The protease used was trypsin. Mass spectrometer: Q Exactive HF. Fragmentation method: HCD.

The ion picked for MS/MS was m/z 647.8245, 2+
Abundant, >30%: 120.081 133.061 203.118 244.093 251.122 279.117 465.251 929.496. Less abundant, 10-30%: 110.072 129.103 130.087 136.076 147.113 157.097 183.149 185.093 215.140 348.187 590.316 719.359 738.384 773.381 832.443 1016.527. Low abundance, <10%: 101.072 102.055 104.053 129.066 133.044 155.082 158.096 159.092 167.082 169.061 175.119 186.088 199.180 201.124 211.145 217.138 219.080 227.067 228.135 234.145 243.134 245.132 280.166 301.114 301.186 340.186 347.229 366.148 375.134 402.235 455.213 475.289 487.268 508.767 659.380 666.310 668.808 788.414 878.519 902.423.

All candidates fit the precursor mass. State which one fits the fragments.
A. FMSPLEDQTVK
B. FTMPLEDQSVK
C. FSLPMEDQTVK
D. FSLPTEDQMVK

The answer is A, FMSPLEDQTVK.

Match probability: 99%
Marked peaks: 147.113 -> y1; 347.229 -> y3; 475.289 -> y4; 590.316 -> y5; 719.359 -> y6; 832.443 -> y7; 929.496 -> y8; 465.251 -> y8²⁺; 1016.527 -> y9; 508.767 -> y9²⁺; 279.117 -> b2; 366.148 -> b3; 129.103 -> y1-H2O; 130.087 -> y1-NH3; 251.122 -> a2; 157.097 -> SP-CO internal; 167.082 -> SP-H2O internal; 183.149 -> PL-CO internal; 185.093 -> SP internal; 201.124 -> TV internal; 211.145 -> PL internal; 215.140 -> LE-CO internal; 219.080 -> MS internal; 243.134 -> LE internal; 244.093 -> DQ internal; 340.186 -> PLE internal; 455.213 -> PLED internal; 101.072 -> immonium Q; 102.055 -> immonium E; 104.053 -> immonium M; 120.081 -> immonium F